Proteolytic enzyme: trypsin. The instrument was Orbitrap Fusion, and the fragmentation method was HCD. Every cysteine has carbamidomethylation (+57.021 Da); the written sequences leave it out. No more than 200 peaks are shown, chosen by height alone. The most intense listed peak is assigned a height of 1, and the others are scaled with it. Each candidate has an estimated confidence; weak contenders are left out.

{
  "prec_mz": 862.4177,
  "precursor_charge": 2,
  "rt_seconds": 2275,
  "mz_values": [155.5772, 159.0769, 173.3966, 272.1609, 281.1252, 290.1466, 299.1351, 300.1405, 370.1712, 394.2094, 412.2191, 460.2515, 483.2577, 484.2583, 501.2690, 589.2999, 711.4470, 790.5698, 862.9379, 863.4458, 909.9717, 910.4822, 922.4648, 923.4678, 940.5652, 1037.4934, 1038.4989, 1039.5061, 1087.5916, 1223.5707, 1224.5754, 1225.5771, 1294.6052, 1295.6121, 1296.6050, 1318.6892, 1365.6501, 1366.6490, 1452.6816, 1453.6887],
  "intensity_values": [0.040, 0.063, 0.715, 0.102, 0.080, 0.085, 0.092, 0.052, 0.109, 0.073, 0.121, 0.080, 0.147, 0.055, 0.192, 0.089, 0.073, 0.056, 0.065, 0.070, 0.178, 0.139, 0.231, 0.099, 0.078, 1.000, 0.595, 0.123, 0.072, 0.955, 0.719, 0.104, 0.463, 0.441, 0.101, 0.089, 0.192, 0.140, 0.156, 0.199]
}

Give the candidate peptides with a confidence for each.
SALSAAWN[Deamidated]GYLEAVDR
Assignment confidence: 99%

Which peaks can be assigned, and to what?
159.0769 = b2, 272.1609 = b3, 290.1466 = y2, 412.2191 = b5-H2O, 460.2515 = y4, 483.2577 = b6-H2O, 484.2583 = b6-H2O 13C, 501.2690 = b6, 589.2999 = y5, 922.4648 = y8, 923.4678 = y8 13C, 1037.4934 = y9, 1038.4989 = y9 13C, 1039.5061 = y9 13C2, 1223.5707 = y10, 1224.5754 = y10 13C, 1225.5771 = y10 13C2, 1294.6052 = y11, 1295.6121 = y11 13C, 1296.6050 = y11 13C2, 1365.6501 = y12, 1366.6490 = y12 13C, 1452.6816 = y13, 1453.6887 = y13 13C

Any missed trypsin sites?
Zero missed sites.

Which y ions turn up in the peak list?
y2, y4, y5, y8, y9, y10, y11, y12 and y13.

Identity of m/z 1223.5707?
The ion observed at m/z 1223.5707 is y10. It represents the last 10 residues (WNGYLEAVDR), charge 1+.